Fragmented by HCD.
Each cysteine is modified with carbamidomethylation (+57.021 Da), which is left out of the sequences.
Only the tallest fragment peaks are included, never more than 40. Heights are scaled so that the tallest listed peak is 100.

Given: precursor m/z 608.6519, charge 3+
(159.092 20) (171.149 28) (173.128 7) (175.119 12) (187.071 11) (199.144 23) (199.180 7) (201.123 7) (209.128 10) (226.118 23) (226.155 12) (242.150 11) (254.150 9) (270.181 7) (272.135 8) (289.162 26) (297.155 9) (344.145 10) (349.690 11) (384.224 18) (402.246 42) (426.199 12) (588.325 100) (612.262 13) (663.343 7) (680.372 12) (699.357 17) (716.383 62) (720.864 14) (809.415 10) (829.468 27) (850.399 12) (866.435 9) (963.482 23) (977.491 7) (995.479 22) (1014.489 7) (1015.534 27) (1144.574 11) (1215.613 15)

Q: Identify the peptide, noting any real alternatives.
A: VVANPQAEGQ(+0.98)LQWLNR
Estimated confidence: 99%
Lower-ranked matches: -

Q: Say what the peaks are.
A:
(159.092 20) [imm(W)] (171.149 28) [a2] (173.128 7) [?] (175.119 12) [y1] (187.071 11) [int(EG)] (199.144 23) [b2] (199.180 7) [?] (201.123 7) [?] (209.128 10) [?] (226.118 23) [int(PQ)] (226.155 12) [?] (242.150 11) [int(LQ)] (254.150 9) [?] (270.181 7) [b3] (272.135 8) [y2-NH3] (289.162 26) [y2] (297.155 9) [int(PQA)] (344.145 10) [?] (349.690 11) [?] (384.224 18) [b4] (402.246 42) [y3] (426.199 12) [int(PQAE)] (588.325 100) [y4] (612.262 13) [int(PQAEGQ(+0.98))] (663.343 7) [b7-NH3] (680.372 12) [b7] (699.357 17) [y5-NH3] (716.383 62) [y5] (720.864 14) [y12++] (809.415 10) [b8] (829.468 27) [y6] (850.399 12) [?] (866.435 9) [b9] (963.482 23) [?] (977.491 7) [?] (995.479 22) [b10] (1014.489 7) [?] (1015.534 27) [y8] (1144.574 11) [y9] (1215.613 15) [y10]

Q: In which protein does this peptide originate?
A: Tumor necrosis factor (TNF, P01375), residues 92 to 107.

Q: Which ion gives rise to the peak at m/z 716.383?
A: The ion y5 accounts for m/z 716.383: the last 5 residues (QWLNR), charge 1+.